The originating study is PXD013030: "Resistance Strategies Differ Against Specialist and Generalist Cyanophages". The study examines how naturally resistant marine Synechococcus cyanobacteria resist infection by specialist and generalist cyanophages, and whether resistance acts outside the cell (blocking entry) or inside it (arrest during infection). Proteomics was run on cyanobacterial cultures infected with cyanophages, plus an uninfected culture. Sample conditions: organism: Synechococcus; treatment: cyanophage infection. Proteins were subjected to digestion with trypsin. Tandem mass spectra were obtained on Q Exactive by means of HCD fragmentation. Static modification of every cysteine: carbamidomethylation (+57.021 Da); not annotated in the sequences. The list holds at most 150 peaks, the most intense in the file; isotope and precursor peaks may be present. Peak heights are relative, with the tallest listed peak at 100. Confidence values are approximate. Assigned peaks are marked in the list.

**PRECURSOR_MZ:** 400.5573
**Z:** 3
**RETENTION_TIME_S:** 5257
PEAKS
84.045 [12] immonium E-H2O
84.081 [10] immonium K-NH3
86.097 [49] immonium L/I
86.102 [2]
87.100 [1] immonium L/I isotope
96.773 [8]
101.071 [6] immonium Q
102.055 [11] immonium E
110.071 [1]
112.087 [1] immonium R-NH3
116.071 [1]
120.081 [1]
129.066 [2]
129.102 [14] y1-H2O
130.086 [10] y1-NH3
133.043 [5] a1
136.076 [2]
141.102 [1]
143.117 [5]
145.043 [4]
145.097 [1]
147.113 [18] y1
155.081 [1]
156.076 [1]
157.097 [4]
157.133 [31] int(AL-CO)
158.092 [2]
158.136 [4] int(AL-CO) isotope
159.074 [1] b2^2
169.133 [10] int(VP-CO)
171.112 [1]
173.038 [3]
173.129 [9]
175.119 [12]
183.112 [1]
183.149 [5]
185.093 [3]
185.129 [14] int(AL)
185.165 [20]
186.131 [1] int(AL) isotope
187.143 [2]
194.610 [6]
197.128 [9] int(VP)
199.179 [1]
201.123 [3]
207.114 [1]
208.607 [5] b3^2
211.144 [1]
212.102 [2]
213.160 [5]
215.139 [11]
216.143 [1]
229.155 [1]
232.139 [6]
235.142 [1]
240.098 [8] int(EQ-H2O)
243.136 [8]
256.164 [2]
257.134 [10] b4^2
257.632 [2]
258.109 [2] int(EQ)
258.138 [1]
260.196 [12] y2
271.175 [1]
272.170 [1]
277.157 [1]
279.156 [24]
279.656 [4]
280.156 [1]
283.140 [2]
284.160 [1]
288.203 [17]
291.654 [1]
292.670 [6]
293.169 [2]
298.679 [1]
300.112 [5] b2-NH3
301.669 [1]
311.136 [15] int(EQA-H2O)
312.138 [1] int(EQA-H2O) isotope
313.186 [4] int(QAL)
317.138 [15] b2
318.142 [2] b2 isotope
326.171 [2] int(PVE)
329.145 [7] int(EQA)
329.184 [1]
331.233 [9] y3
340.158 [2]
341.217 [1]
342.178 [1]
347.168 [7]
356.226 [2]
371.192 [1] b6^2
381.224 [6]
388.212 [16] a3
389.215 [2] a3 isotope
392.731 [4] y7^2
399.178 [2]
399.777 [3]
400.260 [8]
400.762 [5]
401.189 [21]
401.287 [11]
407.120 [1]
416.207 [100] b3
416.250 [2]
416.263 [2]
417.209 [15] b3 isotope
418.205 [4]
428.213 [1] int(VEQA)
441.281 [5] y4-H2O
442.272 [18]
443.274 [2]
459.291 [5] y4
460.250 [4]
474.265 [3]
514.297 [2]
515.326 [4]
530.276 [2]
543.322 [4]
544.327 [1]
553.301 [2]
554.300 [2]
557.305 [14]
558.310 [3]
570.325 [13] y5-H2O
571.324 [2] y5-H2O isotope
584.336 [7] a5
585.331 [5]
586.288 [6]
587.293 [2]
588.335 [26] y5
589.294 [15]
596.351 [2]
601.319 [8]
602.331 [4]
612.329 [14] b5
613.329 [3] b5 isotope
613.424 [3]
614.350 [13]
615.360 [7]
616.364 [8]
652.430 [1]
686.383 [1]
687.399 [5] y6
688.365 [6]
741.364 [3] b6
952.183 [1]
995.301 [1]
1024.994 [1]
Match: CRVPVEQALK [99%]
Modified residues: only the fixed ones; Monoisotopic mass: 1198.6492 Da; Matched intensity: 55%; Stretches of unproven order: C1-R2